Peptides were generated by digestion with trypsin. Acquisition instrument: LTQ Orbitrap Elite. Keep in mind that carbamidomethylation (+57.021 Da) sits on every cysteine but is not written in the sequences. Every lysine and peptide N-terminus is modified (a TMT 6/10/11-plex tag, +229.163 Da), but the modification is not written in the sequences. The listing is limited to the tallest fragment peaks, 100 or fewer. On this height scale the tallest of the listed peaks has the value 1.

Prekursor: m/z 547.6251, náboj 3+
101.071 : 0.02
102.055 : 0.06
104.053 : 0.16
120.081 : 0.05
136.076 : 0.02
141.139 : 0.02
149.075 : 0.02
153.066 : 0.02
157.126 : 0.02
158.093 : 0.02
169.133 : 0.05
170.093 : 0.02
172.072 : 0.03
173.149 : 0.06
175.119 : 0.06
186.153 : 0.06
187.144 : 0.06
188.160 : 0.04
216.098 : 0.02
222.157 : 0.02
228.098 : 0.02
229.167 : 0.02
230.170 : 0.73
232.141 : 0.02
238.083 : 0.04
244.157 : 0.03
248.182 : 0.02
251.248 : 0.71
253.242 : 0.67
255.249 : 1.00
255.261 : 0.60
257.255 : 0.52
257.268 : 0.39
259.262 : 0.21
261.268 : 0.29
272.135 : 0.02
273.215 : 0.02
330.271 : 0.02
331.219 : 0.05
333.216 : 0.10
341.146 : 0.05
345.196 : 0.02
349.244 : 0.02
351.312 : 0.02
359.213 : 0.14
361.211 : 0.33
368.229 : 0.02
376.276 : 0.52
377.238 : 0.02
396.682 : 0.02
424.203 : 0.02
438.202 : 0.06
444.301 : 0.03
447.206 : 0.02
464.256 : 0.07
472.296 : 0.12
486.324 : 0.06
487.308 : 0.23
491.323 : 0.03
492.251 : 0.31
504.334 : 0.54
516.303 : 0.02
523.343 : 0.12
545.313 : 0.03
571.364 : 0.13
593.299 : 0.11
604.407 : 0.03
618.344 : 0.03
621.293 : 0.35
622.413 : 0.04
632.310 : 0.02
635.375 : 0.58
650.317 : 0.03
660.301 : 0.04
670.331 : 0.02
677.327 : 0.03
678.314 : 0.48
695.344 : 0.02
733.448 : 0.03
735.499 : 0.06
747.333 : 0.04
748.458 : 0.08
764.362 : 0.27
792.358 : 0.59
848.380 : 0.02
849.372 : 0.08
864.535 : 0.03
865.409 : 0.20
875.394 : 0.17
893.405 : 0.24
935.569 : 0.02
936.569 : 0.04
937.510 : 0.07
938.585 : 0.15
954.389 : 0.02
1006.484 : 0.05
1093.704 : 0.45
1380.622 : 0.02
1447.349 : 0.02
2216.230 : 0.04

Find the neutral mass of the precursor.
(m/z − 1.00728) × 3 = 1639.853 Da.

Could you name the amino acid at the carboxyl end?
Lysine, i.e. K.

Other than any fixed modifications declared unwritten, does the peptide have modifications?
No, nothing to report.

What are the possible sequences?
1. MMEGNTLMQK 0.99

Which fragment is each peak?
mz,ion
101.071,immonium Q
102.055,immonium E
104.053,immonium M
230.170,tag ion
244.157,y2-NH3++
333.216,a1
361.211,b1
376.276,y1
464.256,a2
486.324,y2-H2O
487.308,y2-NH3
492.251,b2
504.334,y2
593.299,a3
618.344,y3-NH3
621.293,b3
635.375,y3
650.317,a4
660.301,b4-H2O
678.314,b4
748.458,y4
764.362,a5
792.358,b5
865.409,a6
875.394,b6-H2O
893.405,b6
1006.484,b7

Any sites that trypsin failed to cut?
None.